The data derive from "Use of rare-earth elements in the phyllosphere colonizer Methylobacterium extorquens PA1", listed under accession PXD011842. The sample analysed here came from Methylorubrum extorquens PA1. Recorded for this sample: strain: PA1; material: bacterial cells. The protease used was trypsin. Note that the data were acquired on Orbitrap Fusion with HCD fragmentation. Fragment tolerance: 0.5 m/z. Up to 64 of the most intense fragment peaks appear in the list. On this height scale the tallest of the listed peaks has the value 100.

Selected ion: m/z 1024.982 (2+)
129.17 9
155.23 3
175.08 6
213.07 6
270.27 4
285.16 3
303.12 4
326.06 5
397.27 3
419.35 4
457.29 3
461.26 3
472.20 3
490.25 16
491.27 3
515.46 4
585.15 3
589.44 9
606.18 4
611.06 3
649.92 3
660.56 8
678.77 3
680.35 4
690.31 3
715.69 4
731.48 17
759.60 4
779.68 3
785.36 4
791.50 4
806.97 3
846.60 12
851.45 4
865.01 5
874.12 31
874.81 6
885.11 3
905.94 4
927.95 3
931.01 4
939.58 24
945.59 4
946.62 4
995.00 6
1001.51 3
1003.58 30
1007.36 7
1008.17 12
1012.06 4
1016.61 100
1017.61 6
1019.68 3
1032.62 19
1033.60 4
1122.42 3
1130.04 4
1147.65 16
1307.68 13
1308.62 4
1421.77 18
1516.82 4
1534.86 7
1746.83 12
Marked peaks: y1 (175.08), y3 (419.35), y4 (490.25), y5 (589.44), y6 (660.56), y7 (731.48), y8 (846.60), y9 (945.59), y10 (1032.62), y11 (1147.65), y12 (1307.68), y13 (1421.77), y14 (1534.86), y16 (1746.83), y16^2+ (874.12), y17^2+ (939.58), b2 (303.12), b4 (515.46), y2-18 (270.27), y4-18 (472.20), y14-18 (1516.82), b2-18 (285.16), y4 13C (491.27), y10 13C (1033.60), y12 13C (1308.62)
Best candidate: [+43.0058]-KMPDLNC[+57.0215]DSVDAAVAMIR (confidence 80%); alternatively K[+43.0058]MPDLNC[+57.0215]DSVDAAVAMIR (confidence 10%)
The doubt is over which residue is modified.
Source protein: Large ribosomal subunit protein uL11 (rplK, A9W8M0)
Precursor neutral mass: 2047.949 Da